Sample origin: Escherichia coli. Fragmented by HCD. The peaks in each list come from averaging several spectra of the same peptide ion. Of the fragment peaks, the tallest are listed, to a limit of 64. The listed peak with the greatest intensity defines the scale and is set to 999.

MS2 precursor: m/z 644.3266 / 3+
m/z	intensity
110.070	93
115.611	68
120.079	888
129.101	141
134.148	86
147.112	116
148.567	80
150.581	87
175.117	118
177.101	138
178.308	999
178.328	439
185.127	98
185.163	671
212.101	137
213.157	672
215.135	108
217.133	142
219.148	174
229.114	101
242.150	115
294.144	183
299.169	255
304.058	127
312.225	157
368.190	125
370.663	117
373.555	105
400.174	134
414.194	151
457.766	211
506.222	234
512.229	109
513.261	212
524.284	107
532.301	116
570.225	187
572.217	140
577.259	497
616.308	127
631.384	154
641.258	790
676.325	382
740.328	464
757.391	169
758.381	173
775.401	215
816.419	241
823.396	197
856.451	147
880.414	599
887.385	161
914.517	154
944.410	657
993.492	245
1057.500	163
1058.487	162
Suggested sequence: IVVFN(deam)NSVLGFVAM(ox)EM(ox)K - medium / IVVFNN(deam)SVLGFVAM(ox)EM(ox)K - very low
Protein: Pyruvate dehydrogenase [ubiquinone] (poxB, P07003)
Location: 455-471
Peaks accounted for (best match): 120.079 imm. F; 129.101 y1-H2O; 147.112 y1; 185.163 a2; 212.101 y3^2; 213.157 b2; 294.144 y2; 312.225 b3; 370.663 y6^2; 506.222 y4-CH4SO; 570.225 y4; 577.259 y5-CH4SO; 641.258 y5; 676.325 y6-CH4SO; 740.328 y6; 757.391 b7-H2O; 758.381 b7-NH3; 775.401 b7; 823.396 y7-CH4SO; 856.451 b8-H2O; 880.414 y8-CH4SO; 887.385 y7; 944.410 y8; 993.492 y9-CH4SO; 1057.500 y9; 1058.487 y9 iso1